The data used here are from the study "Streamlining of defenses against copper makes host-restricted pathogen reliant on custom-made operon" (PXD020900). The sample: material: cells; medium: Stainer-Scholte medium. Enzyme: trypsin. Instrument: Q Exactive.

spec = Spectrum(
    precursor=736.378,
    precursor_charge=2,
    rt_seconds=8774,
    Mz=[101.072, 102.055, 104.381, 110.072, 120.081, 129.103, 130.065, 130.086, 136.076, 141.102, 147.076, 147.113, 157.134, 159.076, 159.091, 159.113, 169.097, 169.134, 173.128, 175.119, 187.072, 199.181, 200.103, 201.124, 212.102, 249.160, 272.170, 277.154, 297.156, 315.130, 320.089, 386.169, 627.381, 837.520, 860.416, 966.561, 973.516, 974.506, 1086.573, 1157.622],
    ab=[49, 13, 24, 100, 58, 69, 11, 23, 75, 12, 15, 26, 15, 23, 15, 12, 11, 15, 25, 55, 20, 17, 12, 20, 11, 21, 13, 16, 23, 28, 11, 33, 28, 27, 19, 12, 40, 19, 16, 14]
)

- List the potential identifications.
  1) DAQAILQQVNTDR [secure]

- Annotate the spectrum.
  imm Q (101.072), a2 (159.076), y1 (175.119), b2 (187.072), b3 (315.130), b4 (386.169), y7 (860.416), y8 (973.516), y9 (1086.573), y10 (1157.622)

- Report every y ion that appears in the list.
  y1, y7, y8, y9 and y10.

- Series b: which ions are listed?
  b2, b3 and b4.